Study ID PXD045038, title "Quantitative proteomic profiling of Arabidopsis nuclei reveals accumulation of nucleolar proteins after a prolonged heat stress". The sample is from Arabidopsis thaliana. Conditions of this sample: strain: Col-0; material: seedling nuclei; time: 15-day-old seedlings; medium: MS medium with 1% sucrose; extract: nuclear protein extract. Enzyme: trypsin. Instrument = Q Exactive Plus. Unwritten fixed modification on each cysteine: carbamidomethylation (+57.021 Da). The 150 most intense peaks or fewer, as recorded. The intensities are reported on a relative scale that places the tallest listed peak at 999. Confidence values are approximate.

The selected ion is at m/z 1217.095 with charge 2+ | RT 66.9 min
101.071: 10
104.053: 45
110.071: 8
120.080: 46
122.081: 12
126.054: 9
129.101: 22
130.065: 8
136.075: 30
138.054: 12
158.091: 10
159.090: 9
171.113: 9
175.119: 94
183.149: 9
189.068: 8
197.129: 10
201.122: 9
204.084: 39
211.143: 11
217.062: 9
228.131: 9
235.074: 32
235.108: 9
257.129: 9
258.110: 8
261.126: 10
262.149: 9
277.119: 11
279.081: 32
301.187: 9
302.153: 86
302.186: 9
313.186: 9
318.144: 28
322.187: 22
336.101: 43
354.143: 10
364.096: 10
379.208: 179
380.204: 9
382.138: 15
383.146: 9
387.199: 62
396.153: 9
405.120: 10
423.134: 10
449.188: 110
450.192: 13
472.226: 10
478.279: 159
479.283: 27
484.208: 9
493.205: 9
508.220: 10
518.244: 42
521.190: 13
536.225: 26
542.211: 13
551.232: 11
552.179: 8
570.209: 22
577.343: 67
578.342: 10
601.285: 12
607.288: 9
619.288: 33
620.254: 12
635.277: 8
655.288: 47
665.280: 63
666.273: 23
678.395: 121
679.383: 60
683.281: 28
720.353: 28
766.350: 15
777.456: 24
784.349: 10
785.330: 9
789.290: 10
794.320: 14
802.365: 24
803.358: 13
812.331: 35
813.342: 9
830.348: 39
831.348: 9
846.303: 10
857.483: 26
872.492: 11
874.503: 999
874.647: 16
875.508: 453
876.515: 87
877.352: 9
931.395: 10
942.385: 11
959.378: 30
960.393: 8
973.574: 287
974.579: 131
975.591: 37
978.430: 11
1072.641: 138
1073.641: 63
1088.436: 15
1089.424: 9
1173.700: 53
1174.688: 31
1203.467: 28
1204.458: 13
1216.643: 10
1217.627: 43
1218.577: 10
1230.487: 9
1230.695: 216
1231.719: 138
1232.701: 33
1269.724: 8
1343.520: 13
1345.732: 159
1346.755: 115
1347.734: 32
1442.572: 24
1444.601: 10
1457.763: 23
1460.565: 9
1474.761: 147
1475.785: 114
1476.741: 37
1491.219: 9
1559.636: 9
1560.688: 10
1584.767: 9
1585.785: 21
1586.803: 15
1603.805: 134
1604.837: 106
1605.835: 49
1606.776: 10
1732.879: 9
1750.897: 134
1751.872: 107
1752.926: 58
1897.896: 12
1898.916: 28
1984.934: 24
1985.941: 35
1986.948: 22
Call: LGMM[+15.9949]SFFEEDGTVVPVTVVGFR
Estimated confidence: more likely than not, 80%
Other candidates: LGM[+15.9949]MSFFEEDGTVVPVTVVGFR (less likely, 20%)
Neutral mass: 2432.175 Da
Marked peaks under the best match:
175.119: y1 +R
322.187: y2 +F
379.208: y3 +G
478.279: y4 +V
577.343: y5 +V
678.395: y6 +T
777.456: y7 +V
874.503: y8 +P
973.574: y9 +V
1072.641: y10 +V
1173.700: y11 +T
1230.695: y12 +G
1345.732: y13 +D
1474.761: y14 +E
1603.805: y15 +E
1750.897: y16 +F
171.113: b2 +LG
302.153: b3 +M
449.188: b4 +M[+15.9949]
536.225: b5 +S
683.281: b6 +F
830.348: b7 +F
959.378: b8 +E
1088.436: b9 +E
1203.467: b10 +D
158.091: y1-NH3
857.483: y8-NH3
1457.763: y14-NH3
1585.785: y15-H2O
1732.879: y16-H2O
619.288: b6-CH4SO
665.280: b6-H2O
812.331: b7-H2O
1343.520: b12-H2O
1442.572: b13-H2O
508.220: a5
655.288: a6
931.395: a8
189.068: int GM
197.129: int VP
201.122: int TV
217.062: int M[+15.9949]S-H2O
235.074: int M[+15.9949]S
235.108: int SF
277.119: int FE
279.081: int MM[+15.9949]
336.101: int GMM[+15.9949]
382.138: int M[+15.9949]SF
423.134: int GMM[+15.9949]S
521.190: int FEED
104.053: immonium M
120.080: immonium F
450.192: b4 M+1
479.283: y4 M+1
578.342: y5 M+1
831.348: b7 M+1
875.508: y8 M+1
876.515: y8 M+2
974.579: y9 M+1
975.591: y9 M+2
1073.641: y10 M+1